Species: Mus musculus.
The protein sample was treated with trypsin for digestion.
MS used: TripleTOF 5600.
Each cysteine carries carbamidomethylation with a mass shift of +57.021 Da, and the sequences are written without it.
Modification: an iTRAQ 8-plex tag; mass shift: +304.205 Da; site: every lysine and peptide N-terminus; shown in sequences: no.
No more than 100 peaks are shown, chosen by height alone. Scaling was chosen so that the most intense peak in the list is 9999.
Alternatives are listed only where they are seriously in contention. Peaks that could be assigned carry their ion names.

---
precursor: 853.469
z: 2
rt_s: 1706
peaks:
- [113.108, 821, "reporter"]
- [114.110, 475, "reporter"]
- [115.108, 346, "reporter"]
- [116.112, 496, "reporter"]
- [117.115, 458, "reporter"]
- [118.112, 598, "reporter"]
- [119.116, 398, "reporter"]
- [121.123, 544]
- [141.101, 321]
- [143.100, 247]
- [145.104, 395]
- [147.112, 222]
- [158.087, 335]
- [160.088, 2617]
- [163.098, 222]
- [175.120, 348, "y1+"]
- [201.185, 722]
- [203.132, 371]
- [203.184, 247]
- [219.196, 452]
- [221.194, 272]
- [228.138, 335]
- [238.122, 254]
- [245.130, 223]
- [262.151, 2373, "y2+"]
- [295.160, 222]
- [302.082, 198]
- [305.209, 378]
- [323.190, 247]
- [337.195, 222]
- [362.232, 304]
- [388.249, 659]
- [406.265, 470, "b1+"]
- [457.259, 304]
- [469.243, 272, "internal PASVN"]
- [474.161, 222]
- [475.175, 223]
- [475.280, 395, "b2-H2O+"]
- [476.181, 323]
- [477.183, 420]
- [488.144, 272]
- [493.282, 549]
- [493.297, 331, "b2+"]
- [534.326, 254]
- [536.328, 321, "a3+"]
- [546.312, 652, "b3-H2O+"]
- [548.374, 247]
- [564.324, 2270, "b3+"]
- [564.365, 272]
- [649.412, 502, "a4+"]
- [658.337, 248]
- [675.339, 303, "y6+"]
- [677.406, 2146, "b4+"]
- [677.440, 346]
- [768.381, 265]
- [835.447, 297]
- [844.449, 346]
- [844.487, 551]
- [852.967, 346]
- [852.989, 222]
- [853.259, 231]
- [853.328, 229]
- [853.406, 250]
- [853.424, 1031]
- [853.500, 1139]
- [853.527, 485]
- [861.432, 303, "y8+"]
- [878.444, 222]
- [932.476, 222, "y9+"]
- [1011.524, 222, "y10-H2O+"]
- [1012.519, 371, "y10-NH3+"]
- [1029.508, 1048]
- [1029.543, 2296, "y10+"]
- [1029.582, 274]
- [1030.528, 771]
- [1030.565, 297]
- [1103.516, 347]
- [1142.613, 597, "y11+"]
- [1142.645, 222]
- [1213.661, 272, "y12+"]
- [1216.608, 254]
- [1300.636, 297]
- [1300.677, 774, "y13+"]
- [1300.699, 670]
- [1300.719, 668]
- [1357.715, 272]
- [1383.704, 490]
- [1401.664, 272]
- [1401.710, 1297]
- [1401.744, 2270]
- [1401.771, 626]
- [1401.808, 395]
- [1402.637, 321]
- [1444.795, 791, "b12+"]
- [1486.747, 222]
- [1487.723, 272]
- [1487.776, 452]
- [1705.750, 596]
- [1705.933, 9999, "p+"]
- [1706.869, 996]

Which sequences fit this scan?
1. TSAIPASVNLADSR, very high